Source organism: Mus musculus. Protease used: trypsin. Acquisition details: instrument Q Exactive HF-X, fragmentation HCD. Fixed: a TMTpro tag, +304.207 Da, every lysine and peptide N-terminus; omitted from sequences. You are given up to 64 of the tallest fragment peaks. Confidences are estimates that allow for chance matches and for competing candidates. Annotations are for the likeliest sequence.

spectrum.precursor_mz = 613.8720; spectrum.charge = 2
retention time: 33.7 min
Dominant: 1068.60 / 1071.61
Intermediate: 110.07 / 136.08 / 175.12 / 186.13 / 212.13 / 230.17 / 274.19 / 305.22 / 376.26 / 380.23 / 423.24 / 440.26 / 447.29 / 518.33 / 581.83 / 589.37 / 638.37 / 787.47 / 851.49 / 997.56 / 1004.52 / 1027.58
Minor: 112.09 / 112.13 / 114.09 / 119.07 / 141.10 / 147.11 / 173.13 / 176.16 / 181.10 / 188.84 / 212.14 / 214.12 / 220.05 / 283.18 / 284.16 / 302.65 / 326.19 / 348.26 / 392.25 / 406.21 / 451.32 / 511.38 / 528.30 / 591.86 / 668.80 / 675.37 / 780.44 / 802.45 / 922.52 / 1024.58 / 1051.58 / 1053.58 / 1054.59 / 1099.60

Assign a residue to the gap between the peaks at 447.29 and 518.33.
The observed gap, 71.04, agrees with the residue mass of alanine (A), 71.04.

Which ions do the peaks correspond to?
175.12: y1 +R, 440.26: y4 +PPA, 638.37: y6 +PT, 780.44: y8 +AA, 851.49: y9 +A, 376.26: b1 +A, 447.29: b2 +A, 518.33: b3 +A, 589.37: b4 +A, 787.47: b6 +PT, 326.19: y3-NH3, 423.24: y4-NH3, 348.26: a1, 214.12: internal-AAA, 112.09: imm R-NH3, 305.22: intact tag

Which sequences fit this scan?
AAAAPTPPAR
Est. probability: 99%